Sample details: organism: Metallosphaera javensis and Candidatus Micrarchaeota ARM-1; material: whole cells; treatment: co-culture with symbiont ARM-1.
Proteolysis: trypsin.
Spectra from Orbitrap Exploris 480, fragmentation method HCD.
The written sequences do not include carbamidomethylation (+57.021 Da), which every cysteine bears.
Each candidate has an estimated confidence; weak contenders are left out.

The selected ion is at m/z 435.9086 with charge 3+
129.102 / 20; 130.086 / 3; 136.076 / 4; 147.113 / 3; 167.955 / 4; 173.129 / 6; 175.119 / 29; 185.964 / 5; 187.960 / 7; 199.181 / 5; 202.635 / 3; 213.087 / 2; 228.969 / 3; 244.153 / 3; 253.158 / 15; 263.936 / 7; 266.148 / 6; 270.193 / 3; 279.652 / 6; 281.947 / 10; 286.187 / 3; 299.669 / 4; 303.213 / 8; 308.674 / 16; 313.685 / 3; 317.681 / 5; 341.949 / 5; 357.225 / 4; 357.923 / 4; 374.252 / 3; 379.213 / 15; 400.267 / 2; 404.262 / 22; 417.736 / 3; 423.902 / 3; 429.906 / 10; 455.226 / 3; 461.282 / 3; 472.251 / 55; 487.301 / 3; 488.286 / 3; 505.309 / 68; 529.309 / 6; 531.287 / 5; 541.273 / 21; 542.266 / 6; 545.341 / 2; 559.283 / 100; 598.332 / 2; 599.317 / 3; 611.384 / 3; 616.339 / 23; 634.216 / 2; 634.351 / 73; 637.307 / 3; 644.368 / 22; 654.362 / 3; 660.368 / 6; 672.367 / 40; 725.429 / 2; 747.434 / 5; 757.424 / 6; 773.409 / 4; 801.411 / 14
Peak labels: 175.119 y(1); 303.213 y(2); 404.262 y(3); 202.635 y(3)(2+); 505.309 y(4); 253.158 y(4)(2+); 634.351 y(5); 317.681 y(5)(2+); 747.434 y(6); 417.736 y(7)(2+); 270.193 b(2); 357.225 b(3); 472.251 b(4); 559.283 b(5); 672.367 b(6); 801.411 b(7); 286.187 y(2)-17; 487.301 y(4)-18; 488.286 y(4)-17; 244.153 y(4)-18(2+); 616.339 y(5)-18; 308.674 y(5)-18(2+); 455.226 b(4)-17; 541.273 b(5)-18; 654.362 b(6)-18; 531.287 a(5); 644.368 a(6); 429.906 parent-18(3+)
Candidate peptides:
1) RLSDSLETTKR, probability 0.99
Elemental formula: C53H96N18O20 | Monoisotopic mass: 1304.7048 Da | Precursor mass error: -0.7 ppm | Explained intensity: 76% | Bond coverage: 9 of 10 | Neutral mass: 1304.704 Da | Residues the ladder does not order: R1-L2